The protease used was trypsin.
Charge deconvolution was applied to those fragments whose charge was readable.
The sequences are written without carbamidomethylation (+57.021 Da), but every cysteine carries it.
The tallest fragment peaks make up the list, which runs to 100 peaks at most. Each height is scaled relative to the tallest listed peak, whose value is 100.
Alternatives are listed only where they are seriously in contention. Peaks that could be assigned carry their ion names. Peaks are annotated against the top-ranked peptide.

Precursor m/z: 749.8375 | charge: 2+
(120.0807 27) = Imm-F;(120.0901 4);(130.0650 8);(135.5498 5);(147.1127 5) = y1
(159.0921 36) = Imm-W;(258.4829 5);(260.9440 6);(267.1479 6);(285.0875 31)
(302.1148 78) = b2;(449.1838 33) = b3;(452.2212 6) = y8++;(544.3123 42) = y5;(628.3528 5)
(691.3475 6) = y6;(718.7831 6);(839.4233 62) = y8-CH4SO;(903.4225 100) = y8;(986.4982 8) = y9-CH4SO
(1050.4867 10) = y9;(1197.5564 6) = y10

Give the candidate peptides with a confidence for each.
WDFFPDM[Oxidation]PQATK
Estimated probability: 0.99
Not ruled out: none found

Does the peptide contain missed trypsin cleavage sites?
No missed cleavages.

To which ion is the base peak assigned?
m/z 903.4225 is labelled y8, which refers to the last 8 residues (PDMPQATK), charge 1+.